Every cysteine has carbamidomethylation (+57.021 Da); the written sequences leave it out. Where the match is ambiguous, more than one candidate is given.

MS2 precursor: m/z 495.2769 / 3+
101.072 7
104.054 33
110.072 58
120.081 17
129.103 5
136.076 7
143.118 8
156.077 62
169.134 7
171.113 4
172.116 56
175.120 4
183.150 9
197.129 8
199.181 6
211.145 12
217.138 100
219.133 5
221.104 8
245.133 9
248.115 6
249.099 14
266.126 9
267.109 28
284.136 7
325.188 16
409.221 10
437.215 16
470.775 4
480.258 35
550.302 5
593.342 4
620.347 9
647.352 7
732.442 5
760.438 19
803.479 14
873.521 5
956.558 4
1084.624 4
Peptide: MIGLEHPLIPVQH
Match probability: 0.99
Competing matches: none close
PTMs: none | Molecular formula: C68H110N18O17S | Intensity explained: 71% | Cleavages seen: 7 of 12 | Protein's organism: Homo sapiens | Neutral mass: 1482.809 Da
Annotated peaks:
101.072 7 Imm-Q
104.054 33 Imm-M
110.072 58 Imm-H
120.081 17 none
129.103 5 none
136.076 7 none
143.118 8 int IG-CO
156.077 62 y1
169.134 7 int PV-CO
171.113 4 int IG
172.116 56 none
175.120 4 none
183.150 9 int PL-CO
197.129 8 int PV
199.181 6 none
211.145 12 int PL
217.138 100 a2
219.133 5 none
221.104 8 none
245.133 9 b2
248.115 6 none
249.099 14 none
266.126 9 y2-H2O
267.109 28 y2-NH3
284.136 7 y2
325.188 16 int PVQ
409.221 10 none
437.215 16 int GLEH
470.775 4 y8²⁺
480.258 35 y4
550.302 5 none
593.342 4 y5
620.347 9 y11²⁺
647.352 7 none
732.442 5 none
760.438 19 none
803.479 14 y7
873.521 5 none
956.558 4 none
1084.624 4 none

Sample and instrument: This one is from Homo sapiens. Conditions of this sample: method: Q Exactive, LC-MS/MS. Which fragmentation method? HCD.